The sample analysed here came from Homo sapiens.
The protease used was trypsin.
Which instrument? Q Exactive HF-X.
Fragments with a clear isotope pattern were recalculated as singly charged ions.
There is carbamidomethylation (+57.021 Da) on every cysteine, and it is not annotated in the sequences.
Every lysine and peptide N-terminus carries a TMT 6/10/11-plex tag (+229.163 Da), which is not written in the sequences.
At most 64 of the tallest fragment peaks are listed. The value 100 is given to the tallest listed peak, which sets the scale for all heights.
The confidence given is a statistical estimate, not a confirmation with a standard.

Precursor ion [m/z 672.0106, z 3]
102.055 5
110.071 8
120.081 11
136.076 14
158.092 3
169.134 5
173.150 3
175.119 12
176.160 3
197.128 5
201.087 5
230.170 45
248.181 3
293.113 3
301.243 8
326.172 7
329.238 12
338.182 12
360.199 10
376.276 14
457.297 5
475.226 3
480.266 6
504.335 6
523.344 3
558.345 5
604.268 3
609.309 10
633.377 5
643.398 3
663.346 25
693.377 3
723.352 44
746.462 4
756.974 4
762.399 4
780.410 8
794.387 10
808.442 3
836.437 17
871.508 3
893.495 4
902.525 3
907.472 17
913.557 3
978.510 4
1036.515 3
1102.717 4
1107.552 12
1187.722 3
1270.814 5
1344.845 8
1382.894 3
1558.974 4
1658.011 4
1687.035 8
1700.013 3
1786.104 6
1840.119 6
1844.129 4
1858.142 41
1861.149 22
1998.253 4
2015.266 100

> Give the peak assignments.
ion	m/z
immonium E	102.055
immonium Y	136.076
y1-NH3+	158.092
y1+	175.119
whole tag	230.170
int. PVE	326.172
y2+	338.182
b2+	480.266
b3+	609.309
y5+	663.346
b4+	723.352
y6+	794.387
a5+	808.442
b5+	836.437
b6+	907.472
b7+	978.510
y8+	1036.515
b8+	1107.552

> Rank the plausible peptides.
SYENLAAEIMPVEYR - near certain, 99%

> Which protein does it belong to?
Protein Hook homolog 1 (HOOK1, Q9UJC3), residues 450 to 464.